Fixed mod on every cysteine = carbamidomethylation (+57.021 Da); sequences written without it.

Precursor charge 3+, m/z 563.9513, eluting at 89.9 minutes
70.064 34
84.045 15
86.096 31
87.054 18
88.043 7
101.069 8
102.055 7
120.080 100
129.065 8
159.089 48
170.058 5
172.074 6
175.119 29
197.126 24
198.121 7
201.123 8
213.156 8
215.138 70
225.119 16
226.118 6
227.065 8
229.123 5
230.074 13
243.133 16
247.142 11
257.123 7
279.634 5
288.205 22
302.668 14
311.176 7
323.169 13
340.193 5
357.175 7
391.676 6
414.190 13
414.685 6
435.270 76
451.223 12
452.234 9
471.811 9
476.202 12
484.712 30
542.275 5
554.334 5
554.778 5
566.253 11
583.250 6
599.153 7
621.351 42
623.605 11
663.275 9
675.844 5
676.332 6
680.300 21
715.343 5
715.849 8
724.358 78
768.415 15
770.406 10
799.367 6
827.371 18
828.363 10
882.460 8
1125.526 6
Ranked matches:
- ELPPQQDNFWFIR | high, 99%
Chemical formula: C80H112N20O21 | Mass error: +0.6 ppm | Bond coverage: 9 of 12 | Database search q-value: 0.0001 | Protein: Small ribosomal subunit protein eS19 (rps19R, I3R5X7) | Protein positions: 40-52 | Residues whose order the peaks leave open: E1-L2, P4-Q5, Q6-D7
Matched peaks:
70.064,imm. P
84.045,imm. E-H2O
86.096,imm. L/I
87.054,imm. N
101.069,imm. Q
102.055,a1
120.080,imm. F
159.089,imm. W
175.119,y1
215.138,a2
226.118,int PQ
243.133,b2
257.123,int QQ
288.205,y2
302.668,y4-NH3++
311.176,y4++
323.169,int PPQ
340.193,b3
435.270,y3
566.253,int PPQQD
583.250,int PQQDN
621.351,y4
675.844,y10++
676.332,b6-NH3
680.300,int PPQQDN
715.343,y11-H2O++
715.849,y11-NH3++
724.358,y11++
768.415,y5
882.460,y6
1125.526,y8

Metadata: This one is from Haloferax mediterranei ATCC 33500. Sample conditions: strain: R-4 (ATCC 33500); material: membrane fraction (detergent micelles); genotype: wild type; treatment: anaerobic with 50 mM nitrate (denitrifying); time: 6 days anaerobic incubation; medium: 20% salt water with 0.5% yeast extract; extract: Triton X-100 solubilised membrane proteins; method: reversed-phase peptide LC, positive ESI QTOF, Auto MS/MS. Digestion: trypsin. Fragmentation method: CID.